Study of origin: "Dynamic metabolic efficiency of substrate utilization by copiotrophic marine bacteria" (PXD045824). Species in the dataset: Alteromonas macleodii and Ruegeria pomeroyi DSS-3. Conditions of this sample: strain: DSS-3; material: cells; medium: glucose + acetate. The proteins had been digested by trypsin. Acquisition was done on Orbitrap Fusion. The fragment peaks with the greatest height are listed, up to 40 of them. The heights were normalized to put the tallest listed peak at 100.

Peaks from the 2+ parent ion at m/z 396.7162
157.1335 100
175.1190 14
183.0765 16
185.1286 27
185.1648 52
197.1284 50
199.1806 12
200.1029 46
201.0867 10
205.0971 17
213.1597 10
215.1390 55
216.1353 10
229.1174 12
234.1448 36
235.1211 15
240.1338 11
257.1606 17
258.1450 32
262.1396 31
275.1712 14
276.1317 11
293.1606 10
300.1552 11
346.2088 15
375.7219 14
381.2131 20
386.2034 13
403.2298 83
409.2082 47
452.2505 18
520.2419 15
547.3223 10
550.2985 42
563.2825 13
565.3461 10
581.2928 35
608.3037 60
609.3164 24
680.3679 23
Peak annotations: 215.1390 a2, 257.1606 y2-H2O, 258.1450 y2-NH3, 275.1712 y2, 276.1317 int FGA, 346.2088 y3, 386.2034 y4-NH3, 403.2298 y4, 550.2985 y5
Candidate: ELFGAQK
Certainty: moderate
Alternatives: ALAQFDK (very low)
Another sequence also explains some of the peaks.
Precursor neutral mass: 791.418 Da